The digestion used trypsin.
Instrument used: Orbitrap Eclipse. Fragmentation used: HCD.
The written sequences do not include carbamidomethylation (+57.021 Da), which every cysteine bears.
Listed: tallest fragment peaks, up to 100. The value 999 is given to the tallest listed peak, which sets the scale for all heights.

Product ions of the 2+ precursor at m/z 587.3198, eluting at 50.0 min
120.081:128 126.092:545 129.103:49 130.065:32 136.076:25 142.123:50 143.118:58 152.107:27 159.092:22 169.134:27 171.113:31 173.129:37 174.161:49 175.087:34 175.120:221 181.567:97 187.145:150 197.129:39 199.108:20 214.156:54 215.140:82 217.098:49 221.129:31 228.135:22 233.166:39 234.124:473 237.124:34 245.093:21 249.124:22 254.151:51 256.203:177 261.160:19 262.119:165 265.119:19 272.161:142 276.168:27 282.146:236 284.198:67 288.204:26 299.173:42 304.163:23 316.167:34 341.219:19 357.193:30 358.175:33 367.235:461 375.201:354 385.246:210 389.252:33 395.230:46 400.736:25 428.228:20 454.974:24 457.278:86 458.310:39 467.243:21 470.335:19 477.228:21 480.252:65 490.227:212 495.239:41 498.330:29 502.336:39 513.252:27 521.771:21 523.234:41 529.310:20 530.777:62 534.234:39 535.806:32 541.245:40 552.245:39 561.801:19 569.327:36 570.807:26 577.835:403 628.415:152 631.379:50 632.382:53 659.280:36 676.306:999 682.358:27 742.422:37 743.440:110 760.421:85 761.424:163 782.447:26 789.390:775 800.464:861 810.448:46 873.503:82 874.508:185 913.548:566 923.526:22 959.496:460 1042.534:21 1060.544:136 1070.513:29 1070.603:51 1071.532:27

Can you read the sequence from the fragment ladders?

Neutral precursor mass: 1172.625 Da, from m/z 587.3198 at charge 2+.

Here is the y series, read from the C-terminus and starting from water plus a proton (19.018):
y1 175.120: +156.102 = R
y2 304.163: +129.043 = E
y3 375.201: +71.038 = A
y4 490.227: +115.026 = D
y5 676.306: +186.079 = W
y6 789.390: +113.084 = L/I
y ion 959.496: +170.106 = a gap that could be A + V, or G + L/I
y ion 1060.544: +101.048 = T
MH+ - last y ion: 113.09 = L/I

b ladder, starting at 1.007 for a proton, read from the N-terminus:
b2 215.140: +214.133 = a gap that could be L/I + T
b ion 385.246: +170.106 = a gap that could be A + V, or G + L/I
b ion 498.330: +113.084 = L/I

The steps fix LT[170.106]LWDAER, where a mass stands for residues that they leave open. Each L may be isoleucine.

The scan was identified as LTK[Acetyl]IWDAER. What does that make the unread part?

170.106 = K[Acetyl] (calculated 170.106)
The peptide's calculated mass is 1172.619 Da.

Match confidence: 99%
Identified fragments: y5 at 676.306; y6 at 789.390; imm(K(ac)-NH3) at 126.092; b3-H2O at 367.235; y7 at 959.496; y3 at 375.201; y1 at 175.120; y4 at 490.227; b3 at 385.246; a2 at 187.145; y8 at 1060.544; b2 at 215.140; y7(2+) at 480.252; y8(2+) at 530.777; imm(K(ac)) at 143.118; b2-H2O at 197.129; y5-NH3 at 659.280; y3-NH3 at 358.175; y3-H2O at 357.193; b4 at 498.330; y2 at 304.163; imm(W) at 159.092; y8-H2O(2+) at 521.771; y8-H2O at 1042.534; a4 at 470.335